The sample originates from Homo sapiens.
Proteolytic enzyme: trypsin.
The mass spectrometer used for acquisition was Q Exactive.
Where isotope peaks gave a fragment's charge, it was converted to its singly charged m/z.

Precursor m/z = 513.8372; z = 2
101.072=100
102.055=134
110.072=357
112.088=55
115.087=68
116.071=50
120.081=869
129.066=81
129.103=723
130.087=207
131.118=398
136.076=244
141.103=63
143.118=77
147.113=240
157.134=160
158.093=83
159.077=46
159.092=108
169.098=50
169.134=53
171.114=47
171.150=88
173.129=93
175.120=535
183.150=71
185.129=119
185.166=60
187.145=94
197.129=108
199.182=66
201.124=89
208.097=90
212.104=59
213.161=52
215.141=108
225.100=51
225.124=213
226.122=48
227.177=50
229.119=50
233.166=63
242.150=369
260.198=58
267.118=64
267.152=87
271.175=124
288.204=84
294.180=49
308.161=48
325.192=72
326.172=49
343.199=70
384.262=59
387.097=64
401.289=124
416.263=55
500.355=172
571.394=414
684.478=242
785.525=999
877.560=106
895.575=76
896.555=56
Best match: LQTLAVLLR - 0.99
Mods: none; Precursor mass error: +0.1 ppm; Explained intensity: 40%; Bond coverage: 7 of 8; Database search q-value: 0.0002; Protein: Helicase SRCAP (SRCAP, Q6ZRS2); Position in protein: 2045-2053; Precursor neutral mass: 1025.660 Da; Residues the ladder does not order: L1-Q2
Labelled peaks: 175.120 -> y1, 288.204 -> y2, 401.289 -> y3, 500.355 -> y4, 571.394 -> y5, 684.478 -> y6, 785.525 -> y7, 242.150 -> b2, 343.199 -> b3, 158.093 -> y1-NH3, 271.175 -> y2-NH3, 384.262 -> y3-NH3, 895.575 -> y8-H2O, 896.555 -> y8-NH3, 225.124 -> b2-NH3, 325.192 -> b3-H2O, 326.172 -> b3-NH3, 101.072 -> imm. Q, 112.088 -> imm. R-NH3